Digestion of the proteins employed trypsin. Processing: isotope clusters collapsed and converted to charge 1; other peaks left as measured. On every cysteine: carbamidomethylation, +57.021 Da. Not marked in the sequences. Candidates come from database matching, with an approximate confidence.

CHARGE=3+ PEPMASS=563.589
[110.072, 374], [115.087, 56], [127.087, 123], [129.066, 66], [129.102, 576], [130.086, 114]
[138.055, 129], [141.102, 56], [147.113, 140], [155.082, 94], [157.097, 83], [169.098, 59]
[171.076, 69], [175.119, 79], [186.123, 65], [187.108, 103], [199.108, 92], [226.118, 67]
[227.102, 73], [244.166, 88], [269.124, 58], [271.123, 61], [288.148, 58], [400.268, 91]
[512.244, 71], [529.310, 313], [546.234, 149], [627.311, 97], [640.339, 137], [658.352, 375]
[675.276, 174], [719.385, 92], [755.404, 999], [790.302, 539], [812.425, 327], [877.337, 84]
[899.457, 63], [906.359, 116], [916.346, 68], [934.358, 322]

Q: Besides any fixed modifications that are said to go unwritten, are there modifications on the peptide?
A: No, none to report.

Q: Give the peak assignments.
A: 147.113 y1, 244.166 y2, 400.268 y3, 529.310 y4, 658.352 y5, 755.404 y6, 812.425 y7, 899.457 y8, 288.148 b2, 546.234 b4, 675.276 b5, 790.302 b6, 877.337 b7, 934.358 b8, 129.102 y1-H2O, 130.086 y1-NH3, 640.339 y5-H2O, 271.123 b2-NH3, 916.346 b8-H2O, 906.359 a8, 127.087 int GP-CO, 155.082 int GP, 199.108 int PE-CO, 227.102 int PE, 512.244 int PEER

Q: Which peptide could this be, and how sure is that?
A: MREEEDSGPEERPK (near certain)

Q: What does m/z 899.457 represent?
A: That peak, m/z 899.457, is y8: the last 8 residues (SGPEERPK), charge 1+.

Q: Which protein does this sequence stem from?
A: SFRICE_004891 (SFRICE_004891, A0A2H1VB51, Spodoptera frugiperda), residues 97 to 110; it is shared, with other genes numbering 1.